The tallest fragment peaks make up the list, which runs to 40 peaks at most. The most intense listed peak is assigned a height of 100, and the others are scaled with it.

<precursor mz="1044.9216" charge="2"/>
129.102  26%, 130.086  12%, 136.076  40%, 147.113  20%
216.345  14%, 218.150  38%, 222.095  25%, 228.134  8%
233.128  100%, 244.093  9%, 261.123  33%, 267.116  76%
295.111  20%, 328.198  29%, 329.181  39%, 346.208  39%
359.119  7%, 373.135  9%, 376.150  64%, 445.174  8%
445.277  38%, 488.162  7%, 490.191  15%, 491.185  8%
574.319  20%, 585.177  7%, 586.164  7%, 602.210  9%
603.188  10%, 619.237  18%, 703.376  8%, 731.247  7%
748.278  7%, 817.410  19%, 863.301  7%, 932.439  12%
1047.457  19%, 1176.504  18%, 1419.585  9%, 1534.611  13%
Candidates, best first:
* MYPYDNEEDDNEEVQAK, 0.99
Modifications: none; Calculated monoisotopic mass: 2087.8266 Da; Backbone bonds with an ion: 12 of 16; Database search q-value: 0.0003; Precursor neutral mass: 2087.829 Da; Order taken from the database: M1-Y2, P3-Y4, N6-E7, N11-E12
Identified fragments: y1-H2O (129.10) | y1-NH3 (130.09) | imm. Y (136.08) | y1 (147.11) | y2 (218.15) | int(VQ) (228.13) | int(YP-CO) (233.13) | int(NE) (244.09) | int(YP) (261.12) | a2 (267.12) | b2 (295.11) | y3-H2O (328.20) | y3-NH3 (329.18) | y3 (346.21) | int(DNE) (359.12) | int(NEE) (373.14) | int(PYD) (376.15) | y4 (445.28) | int(DNEE) (488.16) | int(PYDN) (490.19) | y5 (574.32) | int(PYDNE) (619.24) | int(PYDNEE) (748.28) | y7 (817.41) | y8 (932.44) | y9 (1047.46) | y10 (1176.50) | y12 (1419.59) | y13 (1534.61)

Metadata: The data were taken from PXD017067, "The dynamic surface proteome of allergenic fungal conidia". The digest was prepared with trypsin. The mass spectrometer was Q Exactive.